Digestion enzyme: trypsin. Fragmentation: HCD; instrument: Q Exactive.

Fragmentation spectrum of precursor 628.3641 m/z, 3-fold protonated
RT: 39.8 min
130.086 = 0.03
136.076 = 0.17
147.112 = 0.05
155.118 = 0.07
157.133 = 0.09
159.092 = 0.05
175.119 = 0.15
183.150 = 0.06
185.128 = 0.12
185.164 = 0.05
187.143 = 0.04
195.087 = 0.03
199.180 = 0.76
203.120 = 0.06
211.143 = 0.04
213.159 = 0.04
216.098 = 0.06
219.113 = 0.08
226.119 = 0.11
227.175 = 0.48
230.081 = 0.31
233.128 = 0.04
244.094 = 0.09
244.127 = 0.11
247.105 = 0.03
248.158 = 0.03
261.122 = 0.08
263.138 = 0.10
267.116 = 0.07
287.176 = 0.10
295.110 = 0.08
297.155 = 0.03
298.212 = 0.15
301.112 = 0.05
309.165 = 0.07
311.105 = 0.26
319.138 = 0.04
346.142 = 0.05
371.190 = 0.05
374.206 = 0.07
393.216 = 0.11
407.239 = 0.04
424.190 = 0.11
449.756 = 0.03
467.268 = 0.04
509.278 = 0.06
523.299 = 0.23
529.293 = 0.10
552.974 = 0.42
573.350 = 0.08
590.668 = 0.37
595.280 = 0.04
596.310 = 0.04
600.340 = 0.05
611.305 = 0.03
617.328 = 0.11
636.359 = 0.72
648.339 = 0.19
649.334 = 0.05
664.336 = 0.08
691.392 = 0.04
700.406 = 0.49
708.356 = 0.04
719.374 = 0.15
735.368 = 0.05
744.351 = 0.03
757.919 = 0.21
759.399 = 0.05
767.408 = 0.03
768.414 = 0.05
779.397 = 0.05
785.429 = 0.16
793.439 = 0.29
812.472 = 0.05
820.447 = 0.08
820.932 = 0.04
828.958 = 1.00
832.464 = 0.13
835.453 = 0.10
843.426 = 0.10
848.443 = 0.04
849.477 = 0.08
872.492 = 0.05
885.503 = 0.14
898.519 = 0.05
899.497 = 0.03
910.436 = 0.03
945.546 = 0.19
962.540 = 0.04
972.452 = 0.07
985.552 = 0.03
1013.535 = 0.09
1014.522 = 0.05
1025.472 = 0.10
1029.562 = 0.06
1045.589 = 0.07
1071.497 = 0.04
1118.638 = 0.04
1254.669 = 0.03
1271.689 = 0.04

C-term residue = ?
Residue: arginine (R).

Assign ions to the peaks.
136.076 is imm(Y); 157.133 is int(LA-CO); 175.119 is y1; 183.150 is int(LP-CO); 185.128 is int(LA); 199.180 is a2; 211.143 is int(LP); 227.175 is b2; 233.128 is int(PY-CO); 244.127 is int(DK); 261.122 is int(PY); 287.176 is y4++; 298.212 is b3; 371.190 is int(LAAD); 374.206 is int(PYI); 393.216 is y6++; 449.756 is y7++; 529.293 is y13+++; 552.974 is y14+++; 573.350 is y4; 590.668 is y15+++; 636.359 is y10++; 691.392 is y11-H2O++; 700.406 is y11++; 757.919 is y12++; 767.408 is y6-H2O; 785.429 is y6; 793.439 is y13++; 820.447 is y14-NH3++; 828.958 is y14++; 872.492 is b8; 885.503 is y15++; 898.519 is y7; 1254.669 is y10-NH3

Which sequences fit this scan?
ILAADKPYILPDELRR
Confidence: high
Also possible: none
Looks chimeric with: YM[+15.9949]ILAPATMTK (2+), giving 147.112 is y1; 248.158 is y2; 311.105 is b2; 424.190 is b3; 648.339 is y6; 719.374 is y7; 832.464 is y8; 945.546 is y9